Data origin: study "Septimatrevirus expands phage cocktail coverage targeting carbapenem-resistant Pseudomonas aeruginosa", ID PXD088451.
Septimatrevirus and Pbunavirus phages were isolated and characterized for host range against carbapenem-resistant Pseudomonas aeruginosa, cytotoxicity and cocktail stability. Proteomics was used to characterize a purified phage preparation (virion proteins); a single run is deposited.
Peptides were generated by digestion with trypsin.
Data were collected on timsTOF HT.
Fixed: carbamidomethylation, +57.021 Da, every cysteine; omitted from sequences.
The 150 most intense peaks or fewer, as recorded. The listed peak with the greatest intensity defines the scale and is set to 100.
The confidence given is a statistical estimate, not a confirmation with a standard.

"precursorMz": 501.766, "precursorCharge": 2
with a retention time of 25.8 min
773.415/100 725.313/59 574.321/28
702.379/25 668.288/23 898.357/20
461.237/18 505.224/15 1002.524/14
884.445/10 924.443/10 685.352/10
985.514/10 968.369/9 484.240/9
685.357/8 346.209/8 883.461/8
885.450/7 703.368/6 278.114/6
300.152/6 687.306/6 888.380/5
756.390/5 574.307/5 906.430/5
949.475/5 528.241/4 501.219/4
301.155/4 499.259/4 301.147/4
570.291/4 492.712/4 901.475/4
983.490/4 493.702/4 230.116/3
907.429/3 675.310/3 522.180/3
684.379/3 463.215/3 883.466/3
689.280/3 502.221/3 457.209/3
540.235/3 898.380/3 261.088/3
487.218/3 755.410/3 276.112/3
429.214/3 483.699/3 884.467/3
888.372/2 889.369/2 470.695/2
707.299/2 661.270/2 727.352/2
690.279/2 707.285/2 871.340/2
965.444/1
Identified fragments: 346.209 is y_4; 461.237 is y_5 +D; 574.321 is y_6 +L; 702.379 is y_7 +Q; 773.415 is y_8 +A; 901.475 is y_9 +Q; 230.116 is b_2 +TQ; 301.147 is b_3 +A; 429.214 is b_4 +Q; 685.352 is y_7-NH3; 755.410 is y_8-H2O; 756.390 is y_8-NH3; 883.461 is y_9-H2O; 884.445 is y_9-NH3; 1002.524 is p; 884.467 is y_9-H2O 13C; 885.450 is y_9-NH3 13C
Interpretation: TQAQLDAAGK - 0.99
Chemical formula: C41H71N13O16
Calculated mass: 1001.5142 Da
Backbone bonds with an ion: 6 of 9
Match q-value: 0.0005
Residues the ladder does not order: A7-K10
Likely co-fragmented peptide: NYGYGEDGK (2+), giving 278.114 is b_2; 505.224 is y_5; 668.288 is y_6; 725.313 is y_7; 888.372 is y_8